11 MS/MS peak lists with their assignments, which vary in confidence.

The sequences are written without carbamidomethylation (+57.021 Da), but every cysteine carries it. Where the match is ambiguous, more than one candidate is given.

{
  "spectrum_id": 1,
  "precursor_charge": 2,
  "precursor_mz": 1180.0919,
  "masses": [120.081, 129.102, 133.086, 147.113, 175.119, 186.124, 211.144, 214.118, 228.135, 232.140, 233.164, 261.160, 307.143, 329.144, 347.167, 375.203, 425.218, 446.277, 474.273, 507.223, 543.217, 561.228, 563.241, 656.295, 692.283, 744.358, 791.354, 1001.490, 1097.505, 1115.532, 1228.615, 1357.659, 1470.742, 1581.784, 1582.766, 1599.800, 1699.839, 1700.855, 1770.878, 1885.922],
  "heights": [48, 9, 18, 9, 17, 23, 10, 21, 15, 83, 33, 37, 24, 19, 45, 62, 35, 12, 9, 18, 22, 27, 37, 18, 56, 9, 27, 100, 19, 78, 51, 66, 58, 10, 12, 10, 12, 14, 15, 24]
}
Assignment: FLNVDATQLEINPLVETDDGR
Match probability: 99%
Fragment matches:
1001.490	y9
232.140	y2
1115.532	y10
1357.659	y12
375.203	b3
1470.742	y13
692.283	y6
1228.615	y11
120.081	imm F
347.167	y3
261.160	b2
563.241	y5
233.164	a2
791.354	y7
1885.922	y17
186.124	internal NV-28
214.118	internal NV
329.144	internal NVD
175.119	y1
228.135	internal LN
1770.878	y16
1700.855	y15 M+1
1699.839	y15
446.277	a4
211.144	internal PL
1581.784	y14-17
744.358	b7-17
474.273	b4

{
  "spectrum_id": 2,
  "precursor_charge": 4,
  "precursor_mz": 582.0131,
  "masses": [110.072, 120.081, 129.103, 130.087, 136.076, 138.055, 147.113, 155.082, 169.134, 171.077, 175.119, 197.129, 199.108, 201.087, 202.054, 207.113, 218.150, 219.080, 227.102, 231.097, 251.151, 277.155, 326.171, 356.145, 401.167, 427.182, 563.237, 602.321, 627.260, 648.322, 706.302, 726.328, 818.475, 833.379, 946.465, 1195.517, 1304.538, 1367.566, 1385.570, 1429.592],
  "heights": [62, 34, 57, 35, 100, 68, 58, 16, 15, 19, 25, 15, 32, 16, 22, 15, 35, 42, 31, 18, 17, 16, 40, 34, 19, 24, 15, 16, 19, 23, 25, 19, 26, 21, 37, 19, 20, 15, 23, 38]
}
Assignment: VPEEAAEAVSEPTVTETAEEAK and a calcium ion in place of two protons (+37.947 Da), position not fixed by the fragments
Match probability: 40%
Fragment matches:
147.113	y1
129.103	y1-18
326.171	b3
1429.592	y13
130.087	y1-17
218.150	y2
356.145	internal PEE
706.302	y13-18(2+)
427.182	internal PEEA
648.322	y6
401.167	internal EEAA
726.328	b7
627.260	internal PEEAAE
169.134	a2
197.129	b2

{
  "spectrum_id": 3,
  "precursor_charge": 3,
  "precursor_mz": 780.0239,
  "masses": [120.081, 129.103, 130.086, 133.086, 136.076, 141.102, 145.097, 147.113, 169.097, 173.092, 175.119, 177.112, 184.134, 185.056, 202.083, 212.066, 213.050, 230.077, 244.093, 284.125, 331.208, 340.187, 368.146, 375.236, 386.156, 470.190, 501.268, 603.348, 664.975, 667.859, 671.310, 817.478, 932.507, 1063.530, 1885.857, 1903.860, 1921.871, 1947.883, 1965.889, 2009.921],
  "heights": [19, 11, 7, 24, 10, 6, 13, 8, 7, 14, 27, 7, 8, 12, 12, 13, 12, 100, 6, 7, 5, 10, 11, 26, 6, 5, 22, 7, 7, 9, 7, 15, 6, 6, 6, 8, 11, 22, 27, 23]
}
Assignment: DNVPAESYTLFMDTLLDTVR with a calcium ion in place of two protons (+37.947 Da) (unlocalised)
Match probability: 40%
Fragment matches:
230.077	b2
175.119	y1
375.236	y3
2009.921	y17
120.081	imm F
817.478	y7
212.066	b2-18
213.050	b2-17
202.083	a2
136.076	imm Y
603.348	y5
169.097	internal PA
932.507	y8
141.102	internal PA-28

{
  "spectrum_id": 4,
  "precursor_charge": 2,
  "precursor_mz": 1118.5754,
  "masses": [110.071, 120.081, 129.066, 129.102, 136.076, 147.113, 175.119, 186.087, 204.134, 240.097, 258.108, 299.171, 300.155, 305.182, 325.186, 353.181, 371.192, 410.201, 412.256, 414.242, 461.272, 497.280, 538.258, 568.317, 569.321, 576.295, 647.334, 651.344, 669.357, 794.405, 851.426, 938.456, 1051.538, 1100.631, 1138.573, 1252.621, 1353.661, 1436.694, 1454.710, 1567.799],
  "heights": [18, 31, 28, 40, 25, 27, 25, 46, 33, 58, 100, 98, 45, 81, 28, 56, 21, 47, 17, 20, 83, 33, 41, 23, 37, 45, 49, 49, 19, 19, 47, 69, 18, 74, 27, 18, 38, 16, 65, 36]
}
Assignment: EQIGQLLTTNSLSGFAN[Deamidated]GVTGK
Match probability: 99%
Fragment matches:
258.108	b2
299.171	internal QIG
461.272	y5
305.182	y3
938.456	y10
1454.710	y15
240.097	b2-18
353.181	b3-18
651.344	b6-18
647.334	y7
410.201	b4-18
851.426	y9
186.087	internal GQ
576.295	y6
538.258	b5-18
129.102	y1-18
1353.661	y14
1567.799	y16
204.134	y2
120.081	imm F
1138.573	y12
147.113	y1
371.192	b3
794.405	y8
669.357	b6
1252.621	y13
1051.538	y11
412.256	internal IGQL
1436.694	y15-18

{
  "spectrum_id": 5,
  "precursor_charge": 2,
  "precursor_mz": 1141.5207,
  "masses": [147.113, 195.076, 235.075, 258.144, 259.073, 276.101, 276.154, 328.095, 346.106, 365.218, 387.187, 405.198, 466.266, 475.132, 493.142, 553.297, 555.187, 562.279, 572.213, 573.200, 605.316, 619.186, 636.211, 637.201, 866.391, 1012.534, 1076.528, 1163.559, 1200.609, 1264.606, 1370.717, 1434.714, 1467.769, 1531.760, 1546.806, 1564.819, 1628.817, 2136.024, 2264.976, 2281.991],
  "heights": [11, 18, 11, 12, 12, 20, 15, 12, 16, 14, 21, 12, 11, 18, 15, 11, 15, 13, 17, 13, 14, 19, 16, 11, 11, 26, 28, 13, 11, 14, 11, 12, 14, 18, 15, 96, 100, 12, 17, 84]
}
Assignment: QMSM[Dioxidation]GSPPGLTSPLNM[Oxidation]SIEEK
Match probability: 70%
Could also be: QM[Dioxidation]SMGSPPGLTSPLNM[Oxidation]SIEEK (20%)
Localization is not certain.
Fragment matches, assuming the first:
1628.817	y15
1564.819	y15-64
1076.528	y9
1012.534	y9-64
387.187	y3-18
1531.760	y14
636.211	b6-18
276.154	y2
493.142	b4-17
1264.606	y11
1467.769	y14-64
365.218	internal PPGL
605.316	y5
1163.559	y10
258.144	y2-18
1434.714	y13
405.198	y3
466.266	internal PPGLT
866.391	y7
1370.717	y13-64
147.113	y1
1200.609	y11-64
637.201	b6-17
553.297	internal PPGLTS

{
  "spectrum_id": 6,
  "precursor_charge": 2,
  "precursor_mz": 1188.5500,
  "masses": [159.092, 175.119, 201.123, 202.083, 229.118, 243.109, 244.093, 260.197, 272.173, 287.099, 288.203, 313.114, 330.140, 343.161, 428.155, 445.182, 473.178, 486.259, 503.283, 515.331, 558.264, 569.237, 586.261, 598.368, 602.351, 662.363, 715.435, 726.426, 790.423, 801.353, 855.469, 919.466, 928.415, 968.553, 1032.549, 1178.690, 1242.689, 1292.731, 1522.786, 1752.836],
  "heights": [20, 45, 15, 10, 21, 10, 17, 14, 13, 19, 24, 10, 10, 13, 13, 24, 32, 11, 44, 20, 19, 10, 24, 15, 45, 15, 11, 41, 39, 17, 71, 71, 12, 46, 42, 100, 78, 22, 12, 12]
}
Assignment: VESNQDDDDNPLLEQM[Oxidation]NIIR at M+2
Match probability: 90%
Fragment matches:
1178.690	y10-64
1242.689	y10
855.469	y7-64
919.466	y7
968.553	y8-64
175.119	y1
1032.549	y8
726.426	y6-64
790.423	y6
288.203	y2
1292.731	y11-64
229.118	b2
515.331	y4
598.368	y5-64
662.363	y5
201.123	a2
1752.836	y15-64
1522.786	y13-64
330.140	internal SNQ

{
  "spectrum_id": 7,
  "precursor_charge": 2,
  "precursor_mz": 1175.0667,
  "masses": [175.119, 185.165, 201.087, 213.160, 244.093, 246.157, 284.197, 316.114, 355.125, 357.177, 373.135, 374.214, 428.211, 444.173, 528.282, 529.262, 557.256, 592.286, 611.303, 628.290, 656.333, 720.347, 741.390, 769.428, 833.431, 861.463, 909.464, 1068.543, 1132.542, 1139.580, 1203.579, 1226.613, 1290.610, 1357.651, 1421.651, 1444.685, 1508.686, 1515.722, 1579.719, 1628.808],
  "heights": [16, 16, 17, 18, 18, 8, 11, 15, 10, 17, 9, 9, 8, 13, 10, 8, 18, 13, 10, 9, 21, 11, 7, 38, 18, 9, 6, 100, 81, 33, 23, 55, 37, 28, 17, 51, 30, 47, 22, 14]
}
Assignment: LVAEDQLASMSAPSDIQAM[Oxidation]QAR at M+1
Match probability: 99%
Fragment matches:
1068.543	y10-64
1132.542	y10
1226.613	y12-64
1444.685	y14-64
1515.722	y15-64
769.428	y7-64
1290.610	y12
1139.580	y11-64
1508.686	y14
1357.651	y13-64
1203.579	y11
1579.719	y15
833.431	y7
213.160	b2
244.093	internal DQ
201.087	internal AE
1421.651	y13
357.177	internal DQL
185.165	a2
175.119	y1
316.114	internal AED
1628.808	y16-64
444.173	internal AEDQ
592.286	y5
720.347	y6
284.197	b3
355.125	internal EDQ-18
373.135	internal EDQ
374.214	y3
246.157	y2
909.464	b9-18

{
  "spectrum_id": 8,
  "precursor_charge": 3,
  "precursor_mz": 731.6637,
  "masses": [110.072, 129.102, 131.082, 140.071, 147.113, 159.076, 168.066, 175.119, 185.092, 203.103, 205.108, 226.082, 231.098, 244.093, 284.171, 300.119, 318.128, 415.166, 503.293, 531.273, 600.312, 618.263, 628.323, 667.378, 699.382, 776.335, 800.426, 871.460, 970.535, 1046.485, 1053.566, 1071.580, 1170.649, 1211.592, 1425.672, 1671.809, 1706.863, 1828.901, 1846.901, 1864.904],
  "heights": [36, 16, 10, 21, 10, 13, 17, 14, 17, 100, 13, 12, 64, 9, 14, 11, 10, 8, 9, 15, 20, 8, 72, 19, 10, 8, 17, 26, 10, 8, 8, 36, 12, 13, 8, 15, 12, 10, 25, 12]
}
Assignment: TESAS[Phospho]SDQHVTVATVTNTHK
Match probability: 45%
Could also be: TESASS[Phospho]DQHVTVATVTNTHK (45%); TES[Phospho]ASSDQHVTVATVTNTHK (5%)
Localization is not certain.
Fragment matches, assuming the first:
203.103	a2
231.098	b2
1071.580	y10
110.072	imm H
871.460	y8
600.312	y5
800.426	y7
129.102	y1-18
284.171	y2
159.076	internal SA
1864.904	y18-98
1170.649	y11
1706.863	y16-98
300.119	b3-18
318.128	b3
699.382	y6
970.535	y9
131.082	internal SA-28
147.113	y1
244.093	internal DQ
1053.566	y10-18
1046.485	y19(2+)

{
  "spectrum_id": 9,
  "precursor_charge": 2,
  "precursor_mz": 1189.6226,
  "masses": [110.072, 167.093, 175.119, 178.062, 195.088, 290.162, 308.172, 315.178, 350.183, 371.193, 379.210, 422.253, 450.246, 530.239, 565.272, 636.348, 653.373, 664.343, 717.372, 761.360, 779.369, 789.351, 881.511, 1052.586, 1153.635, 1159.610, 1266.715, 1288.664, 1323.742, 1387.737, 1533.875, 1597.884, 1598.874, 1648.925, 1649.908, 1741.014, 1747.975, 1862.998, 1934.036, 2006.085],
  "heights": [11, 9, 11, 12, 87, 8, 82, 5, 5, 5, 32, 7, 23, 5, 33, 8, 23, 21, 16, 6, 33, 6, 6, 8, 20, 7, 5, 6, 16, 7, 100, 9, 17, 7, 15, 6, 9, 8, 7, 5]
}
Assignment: GHLAADVDPLGITTANLPQLGM[Oxidation]R at M+2
Match probability: 98%
Fragment matches:
1533.875	y15-64
195.088	b2
308.172	b3
779.369	b8
565.272	b6
379.210	b4
450.246	b5
653.373	y6-64
664.343	b7
1153.635	y11-64
1323.742	y13-64
717.372	y6
110.072	imm H
175.119	y1
1747.975	y17-64
1597.884	y15
167.093	a2
290.162	b3-18
1862.998	y18-64
636.348	a7
1052.586	y10-64
422.253	a5
1159.610	b12
1387.737	y13
1934.036	y19-64
761.360	b8-18
1266.715	y12-64
315.178	y3-64
371.193	internal LAAD

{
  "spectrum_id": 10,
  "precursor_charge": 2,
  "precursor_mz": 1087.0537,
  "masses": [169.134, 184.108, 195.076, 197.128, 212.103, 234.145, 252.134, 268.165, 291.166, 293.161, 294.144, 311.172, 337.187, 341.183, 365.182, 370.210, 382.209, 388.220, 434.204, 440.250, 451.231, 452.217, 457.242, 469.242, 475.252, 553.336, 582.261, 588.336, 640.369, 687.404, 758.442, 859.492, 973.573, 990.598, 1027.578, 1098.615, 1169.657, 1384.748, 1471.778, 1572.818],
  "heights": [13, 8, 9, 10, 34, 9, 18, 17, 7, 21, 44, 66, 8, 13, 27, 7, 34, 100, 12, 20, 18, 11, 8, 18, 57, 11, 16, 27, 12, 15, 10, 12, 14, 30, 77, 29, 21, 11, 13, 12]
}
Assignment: NPVASMTSSQAAPATAVLSPGSK at M+1
Match probability: 99%
Fragment matches:
388.220	y4
1027.578	y11
311.172	b3
475.252	y5
294.144	b3-17
212.103	b2
382.209	b4
1098.615	y12
365.182	b4-17
588.336	y6
1169.657	y13
293.161	b3-18
440.250	internal PATAV
469.242	b5
451.231	b5-18
268.165	internal PVA
687.404	y7
341.183	internal APAT
169.134	internal PV-28
1471.778	y16
1572.818	y17
859.492	y9
452.217	b5-17
553.336	internal PATAVL
1384.748	y15
758.442	y8
197.128	internal PV
195.076	b2-17
234.145	y2
184.108	a2
457.242	y5-18
291.166	y3
370.210	y4-18

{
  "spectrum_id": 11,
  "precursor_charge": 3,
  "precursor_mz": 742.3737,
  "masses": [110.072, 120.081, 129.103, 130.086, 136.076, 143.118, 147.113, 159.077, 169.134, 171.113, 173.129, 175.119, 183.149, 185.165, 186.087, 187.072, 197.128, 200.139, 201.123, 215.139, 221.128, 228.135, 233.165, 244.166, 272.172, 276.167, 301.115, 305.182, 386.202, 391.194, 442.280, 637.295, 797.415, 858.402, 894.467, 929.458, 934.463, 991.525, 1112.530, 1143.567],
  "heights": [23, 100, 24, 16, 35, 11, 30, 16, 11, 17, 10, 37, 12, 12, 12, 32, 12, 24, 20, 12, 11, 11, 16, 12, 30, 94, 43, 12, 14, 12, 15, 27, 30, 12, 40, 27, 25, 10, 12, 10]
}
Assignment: no reliable match

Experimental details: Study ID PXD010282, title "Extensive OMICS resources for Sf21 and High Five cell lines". Species in the dataset: Spodoptera frugiperda and Trichoplusia ni. The digesting enzyme was trypsin. Peaks come from MaxQuant's processed lists, in which most multiply charged fragments are given as 1+.